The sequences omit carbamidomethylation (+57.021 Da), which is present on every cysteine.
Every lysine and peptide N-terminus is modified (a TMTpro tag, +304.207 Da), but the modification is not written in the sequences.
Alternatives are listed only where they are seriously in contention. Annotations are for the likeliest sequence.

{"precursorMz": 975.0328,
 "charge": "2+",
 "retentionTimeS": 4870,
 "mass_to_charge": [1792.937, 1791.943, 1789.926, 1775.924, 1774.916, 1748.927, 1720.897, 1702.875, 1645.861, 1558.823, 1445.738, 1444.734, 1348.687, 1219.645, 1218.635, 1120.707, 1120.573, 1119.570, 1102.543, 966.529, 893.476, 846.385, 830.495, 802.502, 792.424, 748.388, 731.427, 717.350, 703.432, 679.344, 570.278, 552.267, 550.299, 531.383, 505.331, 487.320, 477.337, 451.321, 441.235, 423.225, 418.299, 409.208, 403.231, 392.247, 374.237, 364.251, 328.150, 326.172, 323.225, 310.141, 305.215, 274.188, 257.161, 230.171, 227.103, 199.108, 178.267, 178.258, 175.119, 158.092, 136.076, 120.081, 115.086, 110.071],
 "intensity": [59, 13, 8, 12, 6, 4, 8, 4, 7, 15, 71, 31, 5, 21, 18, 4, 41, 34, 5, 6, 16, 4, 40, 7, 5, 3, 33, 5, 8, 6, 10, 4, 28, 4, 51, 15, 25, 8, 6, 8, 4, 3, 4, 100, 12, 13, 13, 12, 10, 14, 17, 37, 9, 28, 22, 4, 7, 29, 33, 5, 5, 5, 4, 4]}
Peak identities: 175.119 = y1 +R; 274.188 = y2 +V; 403.231 = y3 +E; 550.299 = y4 +F; 679.344 = y5 +E; 792.424 = y6 +I; 893.476 = y7 +T; 1119.570 = y9 +PE; 1218.635 = y10 +V; 1444.734 = y12 +PE; 392.247 = b1 +S; 505.331 = b2 +L; 731.427 = b4 +PE; 830.495 = b5 +V; 158.092 = y1-NH3; 257.161 = y2-NH3; 1102.543 = y9-NH3; 487.320 = b2-H2O; 364.251 = a1; 477.337 = a2; 703.432 = a4; 802.502 = a5; 199.108 = internal PE-CO; 227.103 = internal PE; 310.141 = internal PET-H2O; 326.172 = internal PEV; 328.150 = internal PET; 423.225 = internal PEVP; 441.235 = internal PETI; 552.267 = internal PEVPE; 570.278 = internal PETIE; 717.350 = internal PETIEF; 120.081 = imm F; 305.215 = intact tag; 1120.573 = y9 isotope; 1219.645 = y10 isotope
Rank 1: SLPEVPETIEFEVR
How sure: almost certain, 99%
PTMs: only the fixed ones | Formula: C82[13C]7H142N18[15N]2O28 | Theoretical neutral mass: 1948.0478 Da | Error: +1.7 ppm | Explained intensity: 67% | Cleavages seen: 11 of 13 | Protein: Basement membrane-specific heparan sulfate proteoglycan core protein (Hspg2, Q05793) | Residues: 3539-3552 | Organism: Mus musculus | Residues the ladder does not order: P3-E4, P6-E7

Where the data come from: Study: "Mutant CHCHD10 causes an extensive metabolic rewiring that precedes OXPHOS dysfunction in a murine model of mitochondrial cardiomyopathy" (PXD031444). The sample was taken from Mus musculus. Sample details: material: heart. The protease here was trypsin. Fragmentation by HCD; spectra measured on Orbitrap Fusion Lumos.